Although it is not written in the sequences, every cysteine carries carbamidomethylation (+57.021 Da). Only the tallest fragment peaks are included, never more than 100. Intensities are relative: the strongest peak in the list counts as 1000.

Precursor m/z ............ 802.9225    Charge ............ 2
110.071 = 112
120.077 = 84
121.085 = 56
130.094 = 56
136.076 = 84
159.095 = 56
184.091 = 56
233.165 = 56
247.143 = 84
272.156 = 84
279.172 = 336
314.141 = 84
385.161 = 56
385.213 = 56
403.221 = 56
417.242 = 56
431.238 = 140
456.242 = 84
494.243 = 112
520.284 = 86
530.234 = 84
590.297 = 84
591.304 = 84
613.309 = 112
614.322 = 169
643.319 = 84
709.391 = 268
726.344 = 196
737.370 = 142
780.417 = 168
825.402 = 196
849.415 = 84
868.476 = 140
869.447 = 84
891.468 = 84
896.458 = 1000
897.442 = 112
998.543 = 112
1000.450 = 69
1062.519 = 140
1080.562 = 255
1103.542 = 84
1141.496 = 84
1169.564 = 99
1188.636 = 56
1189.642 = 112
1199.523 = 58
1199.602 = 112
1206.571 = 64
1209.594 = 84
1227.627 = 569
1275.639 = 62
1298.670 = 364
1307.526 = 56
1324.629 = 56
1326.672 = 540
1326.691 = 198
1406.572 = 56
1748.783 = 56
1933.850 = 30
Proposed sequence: RAGQPSEVAPSFVFL (0.99)
PTMs: none; Chemical formula: C74H113N19O21; Monoisotopic mass: 1603.8358 Da; Matched intensity: 48%; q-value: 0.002; Specificity: one end was not made by the enzyme; Order not shown by the fragments: R1-E7, P10-S11
Labelled peaks:
- 896.458: b9
- 1227.627: b12
- 1326.672: b13
- 279.172: y2
- 709.391: y6
- 1080.562: b11
- 726.344: b7
- 614.322: b12^2
- 780.417: y7
- 737.370: b14^2
- 1062.519: b11-H2O
- 247.143: int. FV
- 1209.594: b12-H2O

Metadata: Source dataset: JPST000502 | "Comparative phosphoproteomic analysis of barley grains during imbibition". Recorded for this sample: organism: Hordeum vulgare; strain: Golden Promise; material: embryo; extract: phosphopeptide enrichment (HAMMOC, titania). Digestion: trypsin. Instrument | TripleTOF 5600.